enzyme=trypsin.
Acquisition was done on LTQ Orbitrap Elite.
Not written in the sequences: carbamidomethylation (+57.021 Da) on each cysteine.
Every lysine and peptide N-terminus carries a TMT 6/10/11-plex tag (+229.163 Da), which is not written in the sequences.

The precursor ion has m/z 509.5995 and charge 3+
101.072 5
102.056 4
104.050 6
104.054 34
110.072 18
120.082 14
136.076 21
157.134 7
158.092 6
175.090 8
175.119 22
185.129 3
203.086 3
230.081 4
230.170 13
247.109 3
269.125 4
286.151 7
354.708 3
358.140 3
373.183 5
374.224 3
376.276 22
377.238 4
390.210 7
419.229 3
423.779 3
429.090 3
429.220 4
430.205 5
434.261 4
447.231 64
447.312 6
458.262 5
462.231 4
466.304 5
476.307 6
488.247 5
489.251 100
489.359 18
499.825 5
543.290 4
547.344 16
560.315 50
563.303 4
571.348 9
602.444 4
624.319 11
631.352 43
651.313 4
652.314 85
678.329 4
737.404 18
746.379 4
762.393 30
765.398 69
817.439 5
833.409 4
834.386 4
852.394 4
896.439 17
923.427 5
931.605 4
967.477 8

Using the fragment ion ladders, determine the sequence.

A precursor at m/z 509.5995 with charge 3+ means a neutral mass of 1525.777 Da.

Here is the y series, read from the C-terminus and starting from water plus a proton (19.018):
y1 175.119: +156.101 = R
y3 390.210: +215.091 = tentatively N + T, or Q + S, order unknown
y4 447.231: +57.021 = G
y5 560.315: +113.084 = L/I
y6 631.352: +71.037 = A
y7 762.393: +131.041 = M
Intact peptide (MH+) less the final y ion: 764.39 = a stretch of undetermined residues

b ladder from the N-terminus, baseline proton = 1.007:
b2 374.224: +373.217 = tentatively G + S, after taking off the terminal +229.16, order unknown
b3 489.251: +115.027 = D
b4 652.314: +163.063 = Y
b5 765.398: +113.084 = L/I
b6 896.439: +131.041 = M
b7 967.477: +71.038 = A

Reading, N- to C-terminus: [373.217]DYLMALG[215.091]R (unresolved stretches are given as masses). Leu and Ile weigh the same, so both are written L.

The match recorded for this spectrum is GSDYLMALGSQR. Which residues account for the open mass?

(tmt)-GS accounts for the 373.217 gap (calc. 373.216).
SQ accounts for the 215.091 gap (calc. 215.091).
Total: 1525.776 Da calculated, 1525.777 Da from the precursor.

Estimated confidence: 0.99
Peak assignments:
m/z 175.12: y1
m/z 390.21: y3
m/z 447.23: y4
m/z 560.32: y5
m/z 631.35: y6
m/z 762.39: y7
m/z 374.22: b2
m/z 489.25: b3
m/z 652.31: b4
m/z 765.40: b5
m/z 896.44: b6
m/z 967.48: b7
m/z 158.09: y1-NH3
m/z 286.15: y2-NH3
m/z 373.18: y3-NH3
m/z 429.22: y4-H2O
m/z 430.21: y4-NH3
m/z 543.29: y5-NH3
m/z 624.32: a4
m/z 737.40: a5
m/z 157.13: internal-AL-CO
m/z 175.09: internal-MA-CO
m/z 185.13: internal-AL
m/z 203.09: internal-MA
m/z 101.07: immonium Q
m/z 104.05: immonium M
m/z 136.08: immonium Y
m/z 230.17: intact tag